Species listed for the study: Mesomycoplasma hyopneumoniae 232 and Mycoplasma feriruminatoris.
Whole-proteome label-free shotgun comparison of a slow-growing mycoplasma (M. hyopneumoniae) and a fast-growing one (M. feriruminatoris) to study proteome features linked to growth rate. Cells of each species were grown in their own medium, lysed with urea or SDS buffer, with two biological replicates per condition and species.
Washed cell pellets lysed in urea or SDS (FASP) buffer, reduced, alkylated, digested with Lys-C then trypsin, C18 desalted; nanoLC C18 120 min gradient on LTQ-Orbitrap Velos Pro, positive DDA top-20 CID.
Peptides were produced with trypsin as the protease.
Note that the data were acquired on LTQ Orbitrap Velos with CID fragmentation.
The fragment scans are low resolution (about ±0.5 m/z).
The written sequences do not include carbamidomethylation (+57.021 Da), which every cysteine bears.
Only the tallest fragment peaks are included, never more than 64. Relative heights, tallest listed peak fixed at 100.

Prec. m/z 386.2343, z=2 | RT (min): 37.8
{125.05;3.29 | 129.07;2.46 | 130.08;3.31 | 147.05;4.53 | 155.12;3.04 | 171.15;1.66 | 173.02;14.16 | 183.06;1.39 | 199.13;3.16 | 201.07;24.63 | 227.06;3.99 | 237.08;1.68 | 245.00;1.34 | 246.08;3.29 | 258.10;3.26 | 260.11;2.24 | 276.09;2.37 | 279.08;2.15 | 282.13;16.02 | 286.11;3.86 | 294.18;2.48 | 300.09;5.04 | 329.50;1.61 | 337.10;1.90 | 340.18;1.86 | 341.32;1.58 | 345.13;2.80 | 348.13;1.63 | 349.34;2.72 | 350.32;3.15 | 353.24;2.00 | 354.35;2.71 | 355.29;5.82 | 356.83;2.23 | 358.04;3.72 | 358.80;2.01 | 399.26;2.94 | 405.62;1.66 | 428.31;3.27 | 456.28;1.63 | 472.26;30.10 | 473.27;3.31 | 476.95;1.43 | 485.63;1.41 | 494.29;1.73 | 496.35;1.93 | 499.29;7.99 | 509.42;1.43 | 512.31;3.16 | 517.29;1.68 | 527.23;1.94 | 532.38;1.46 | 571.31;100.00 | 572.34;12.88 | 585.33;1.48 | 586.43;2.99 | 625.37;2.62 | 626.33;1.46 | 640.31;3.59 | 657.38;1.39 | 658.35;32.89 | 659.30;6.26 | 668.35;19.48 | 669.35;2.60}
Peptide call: LSVVPEK - near certain
PTMs: none
Error: +0.3 ppm
Matched intensity: 68%
Bond coverage: 6 of 6
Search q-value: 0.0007
Source protein: Uncharacterized protein (mhp385, Q600R9)
Protein positions: 557-563
Species: Mesomycoplasma hyopneumoniae
Observed mass: 770.454 Da
Order not fixed by the main ion series: none
What each peak is:
{125.05;3.29 = ? | 129.07;2.46 = y(1)-H2O | 130.08;3.31 = y(1)-NH3 | 147.05;4.53 = y(1) | 155.12;3.04 = ? | 171.15;1.66 = ? | 173.02;14.16 = a(2) | 183.06;1.39 = ? | 199.13;3.16 = ? | 201.07;24.63 = b(2) | 227.06;3.99 = ? | 237.08;1.68 = ? | 245.00;1.34 = ? | 246.08;3.29 = ? | 258.10;3.26 = y(2)-H2O | 260.11;2.24 = ? | 276.09;2.37 = y(2) | 279.08;2.15 = ? | 282.13;16.02 = b(3)-H2O | 286.11;3.86 = ? | 294.18;2.48 = ? | 300.09;5.04 = b(3) | 329.50;1.61 = ? | 337.10;1.90 = ? | 340.18;1.86 = ? | 341.32;1.58 = ? | 345.13;2.80 = ? | 348.13;1.63 = ? | 349.34;2.72 = ? | 350.32;3.15 = ? | 353.24;2.00 = ? | 354.35;2.71 = ? | 355.29;5.82 = ? | 356.83;2.23 = ? | 358.04;3.72 = ? | 358.80;2.01 = ? | 399.26;2.94 = b(4) | 405.62;1.66 = ? | 428.31;3.27 = ? | 456.28;1.63 = ? | 472.26;30.10 = y(4) | 473.27;3.31 = y(4) 13C | 476.95;1.43 = ? | 485.63;1.41 = ? | 494.29;1.73 = ? | 496.35;1.93 = ? | 499.29;7.99 = ? | 509.42;1.43 = ? | 512.31;3.16 = ? | 517.29;1.68 = ? | 527.23;1.94 = ? | 532.38;1.46 = ? | 571.31;100.00 = y(5) | 572.34;12.88 = y(5) 13C | 585.33;1.48 = ? | 586.43;2.99 = ? | 625.37;2.62 = b(6) | 626.33;1.46 = ? | 640.31;3.59 = y(6)-H2O | 657.38;1.39 = ? | 658.35;32.89 = y(6) | 659.30;6.26 = y(6) 13C | 668.35;19.48 = ? | 669.35;2.60 = ?}